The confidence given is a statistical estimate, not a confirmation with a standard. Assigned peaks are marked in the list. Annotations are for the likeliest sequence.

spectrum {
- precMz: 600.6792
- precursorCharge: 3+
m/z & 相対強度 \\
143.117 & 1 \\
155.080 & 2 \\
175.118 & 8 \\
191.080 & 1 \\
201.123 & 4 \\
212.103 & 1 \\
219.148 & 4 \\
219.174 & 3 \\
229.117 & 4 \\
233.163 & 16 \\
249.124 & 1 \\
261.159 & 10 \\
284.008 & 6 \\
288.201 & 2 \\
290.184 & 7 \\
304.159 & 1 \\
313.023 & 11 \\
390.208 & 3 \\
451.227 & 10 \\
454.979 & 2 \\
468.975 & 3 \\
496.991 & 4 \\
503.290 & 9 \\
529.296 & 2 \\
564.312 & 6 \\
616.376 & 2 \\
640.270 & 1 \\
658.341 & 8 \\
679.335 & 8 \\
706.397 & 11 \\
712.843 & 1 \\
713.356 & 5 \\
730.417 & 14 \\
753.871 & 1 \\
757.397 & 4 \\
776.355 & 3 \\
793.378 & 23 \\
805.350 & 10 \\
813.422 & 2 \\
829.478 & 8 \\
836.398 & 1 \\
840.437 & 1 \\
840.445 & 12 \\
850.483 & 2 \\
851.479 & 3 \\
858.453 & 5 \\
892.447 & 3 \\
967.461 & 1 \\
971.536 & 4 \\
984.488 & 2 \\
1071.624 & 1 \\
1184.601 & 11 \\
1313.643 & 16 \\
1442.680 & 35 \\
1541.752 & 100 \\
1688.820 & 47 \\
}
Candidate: no peptide assigned

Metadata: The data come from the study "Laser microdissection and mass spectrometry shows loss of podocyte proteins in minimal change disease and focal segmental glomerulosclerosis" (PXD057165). Organism: Homo sapiens. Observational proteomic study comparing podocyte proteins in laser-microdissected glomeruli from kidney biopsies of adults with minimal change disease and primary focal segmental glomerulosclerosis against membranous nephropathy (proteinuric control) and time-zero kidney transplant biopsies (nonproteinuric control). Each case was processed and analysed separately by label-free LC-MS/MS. Sample details: material: kidney glomeruli (laser-microdissected, FFPE biopsy); clinical group: control (time zero kidney transplant). Proteolytic enzyme: trypsin. The instrument used was Q Exactive.